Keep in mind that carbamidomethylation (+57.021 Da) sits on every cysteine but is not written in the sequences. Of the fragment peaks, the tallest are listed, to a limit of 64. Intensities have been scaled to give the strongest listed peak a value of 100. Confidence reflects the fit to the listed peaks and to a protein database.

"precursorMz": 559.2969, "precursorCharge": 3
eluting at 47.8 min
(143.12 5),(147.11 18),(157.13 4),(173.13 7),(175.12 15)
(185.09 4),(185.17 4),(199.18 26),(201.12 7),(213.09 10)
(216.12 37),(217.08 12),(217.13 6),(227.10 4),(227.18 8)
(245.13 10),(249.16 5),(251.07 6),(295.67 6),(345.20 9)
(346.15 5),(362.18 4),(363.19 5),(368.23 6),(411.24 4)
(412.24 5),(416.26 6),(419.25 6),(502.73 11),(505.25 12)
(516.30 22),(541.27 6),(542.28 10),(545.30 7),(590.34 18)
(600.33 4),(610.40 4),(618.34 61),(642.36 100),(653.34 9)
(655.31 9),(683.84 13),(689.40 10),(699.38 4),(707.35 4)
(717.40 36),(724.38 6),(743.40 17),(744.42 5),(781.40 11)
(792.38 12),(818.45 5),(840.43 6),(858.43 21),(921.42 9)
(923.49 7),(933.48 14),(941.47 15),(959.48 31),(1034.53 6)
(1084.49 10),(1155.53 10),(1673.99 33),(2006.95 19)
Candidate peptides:
1) GRGFSIVTDTPELQR, very strong, 99%
PTMs: none
Chemical formula: C72H118N22O24
Bonds covered: 9 of 14
Protein match: Isoform 2 of Nebulette (NEBL, O76041-2)
Species: Homo sapiens
Neutral mass: 1674.869 Da
Residues the ladder does not order: G1-S5, L13-Q14
Peak assignments: 175.12 y1+, 416.26 y3+, 545.30 y4+, 642.36 y5+, 743.40 y6+, 858.43 y7+, 959.48 y8+, 505.25 b5+, 618.34 b6+, 717.40 b7+, 818.45 b8+, 933.48 b9+, 1034.53 b10+, 840.43 y7-H2O+, 941.47 y8-H2O+, 590.34 a6+, 173.13 int. SI-CO, 201.12 int. SI, 217.08 int. TD, 227.10 int. PE

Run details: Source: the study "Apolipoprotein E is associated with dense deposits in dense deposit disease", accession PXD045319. The sample was obtained from Homo sapiens. The proteins underwent trypsin digestion.